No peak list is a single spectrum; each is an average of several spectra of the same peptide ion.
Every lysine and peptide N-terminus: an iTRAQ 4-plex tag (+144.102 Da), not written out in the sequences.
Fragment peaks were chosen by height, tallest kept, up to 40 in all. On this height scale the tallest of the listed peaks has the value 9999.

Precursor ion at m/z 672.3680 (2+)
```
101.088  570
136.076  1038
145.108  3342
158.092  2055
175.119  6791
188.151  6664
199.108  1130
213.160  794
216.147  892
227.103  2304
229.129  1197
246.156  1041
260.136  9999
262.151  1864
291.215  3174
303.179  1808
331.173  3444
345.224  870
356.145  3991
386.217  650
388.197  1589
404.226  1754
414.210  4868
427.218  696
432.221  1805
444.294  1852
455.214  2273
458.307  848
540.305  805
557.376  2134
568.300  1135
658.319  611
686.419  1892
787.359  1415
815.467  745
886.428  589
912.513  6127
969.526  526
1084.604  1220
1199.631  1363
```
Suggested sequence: DATPEEVLVAR, probability 0.99
Elemental formula: C55[13C]3H98N15[15N]O20; Calculated mass: 1342.7214 Da; Explained intensity: 75%; Protein match: Phosphoglucan, water dikinase, chloroplastic (GWD3, Q6ZY51); Position in protein: 334-344; Organism: Arabidopsis thaliana
Fragment assignments: cleaved tag = 145.108; y1-NH3 = 158.092; y1 = 175.119; TP internal = 199.108; VL internal = 213.160; PE internal = 227.103; y2-NH3 = 229.129; y2 = 246.156; b1 = 260.136; a2 = 303.179; b2 = 331.173; y3 = 345.224; PEE internal = 356.145; a3 = 404.226; b3-H2O = 414.210; b3 = 432.221; PEEV internal = 455.214; y4 = 458.307; y5 = 557.376; PEEVL internal = 568.300; b5 = 658.319; y6 = 686.419; b6 = 787.359; y7 = 815.467; b7 = 886.428; y8 = 912.513; y10 = 1084.604

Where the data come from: The specimen is from Arabidopsis thaliana. Ion dissociation was performed by HCD.